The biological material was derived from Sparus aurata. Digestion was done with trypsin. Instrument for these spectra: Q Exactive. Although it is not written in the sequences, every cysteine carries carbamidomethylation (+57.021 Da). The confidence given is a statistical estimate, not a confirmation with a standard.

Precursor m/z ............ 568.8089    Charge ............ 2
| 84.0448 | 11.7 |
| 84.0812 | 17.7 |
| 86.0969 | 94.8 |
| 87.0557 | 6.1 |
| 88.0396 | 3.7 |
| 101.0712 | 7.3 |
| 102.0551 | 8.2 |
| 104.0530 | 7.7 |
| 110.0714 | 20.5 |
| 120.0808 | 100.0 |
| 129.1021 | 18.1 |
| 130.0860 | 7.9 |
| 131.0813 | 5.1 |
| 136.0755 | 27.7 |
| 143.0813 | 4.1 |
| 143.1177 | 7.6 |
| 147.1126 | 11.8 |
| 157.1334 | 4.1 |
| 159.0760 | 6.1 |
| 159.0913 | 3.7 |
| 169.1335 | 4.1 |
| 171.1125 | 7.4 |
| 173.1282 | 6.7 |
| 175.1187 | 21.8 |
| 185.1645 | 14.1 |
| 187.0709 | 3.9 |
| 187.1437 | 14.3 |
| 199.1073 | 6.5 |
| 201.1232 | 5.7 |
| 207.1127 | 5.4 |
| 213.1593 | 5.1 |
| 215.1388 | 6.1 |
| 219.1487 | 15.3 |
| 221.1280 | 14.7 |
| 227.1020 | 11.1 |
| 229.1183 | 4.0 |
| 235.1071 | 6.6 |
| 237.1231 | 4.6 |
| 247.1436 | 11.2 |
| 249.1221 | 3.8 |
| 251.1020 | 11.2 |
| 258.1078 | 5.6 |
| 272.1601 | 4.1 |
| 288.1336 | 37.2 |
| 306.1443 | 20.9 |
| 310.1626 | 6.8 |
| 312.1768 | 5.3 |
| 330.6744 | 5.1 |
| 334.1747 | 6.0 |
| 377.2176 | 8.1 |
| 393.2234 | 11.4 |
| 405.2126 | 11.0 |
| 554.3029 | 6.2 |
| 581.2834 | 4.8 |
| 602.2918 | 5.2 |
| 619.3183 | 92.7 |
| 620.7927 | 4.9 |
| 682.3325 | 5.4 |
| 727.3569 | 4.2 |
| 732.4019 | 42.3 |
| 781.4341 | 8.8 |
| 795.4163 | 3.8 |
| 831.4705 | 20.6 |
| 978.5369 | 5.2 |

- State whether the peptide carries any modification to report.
  No, none to report.

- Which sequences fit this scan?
  1. ASFVLPEFAR: very high

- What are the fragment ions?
  84.0448,imm. E-H2O
86.0969,imm. L/I
102.0551,imm. E
120.0808,imm. F
131.0813,a2
159.0760,b2
175.1187,y1
185.1645,VL-CO internal
199.1073,PE-CO internal
207.1127,SF-CO internal
213.1593,VL internal
219.1487,FV-CO internal
227.1020,PE internal
235.1071,SF internal
247.1436,FV internal
288.1336,b3-H2O
306.1443,b3
310.1626,y5++
334.1747,SFV internal
377.2176,a4
393.2234,y3
405.2126,b4
602.2918,y5-NH3
619.3183,y5
732.4019,y6
831.4705,y7
978.5369,y8

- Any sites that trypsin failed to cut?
  No.

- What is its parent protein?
  Spermidine synthase (SRM, A0A671V2J4), residues 274 to 283.

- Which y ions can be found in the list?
  y1, y3, y5, y6, y7 and y8.

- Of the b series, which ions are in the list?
  b2, b3 and b4.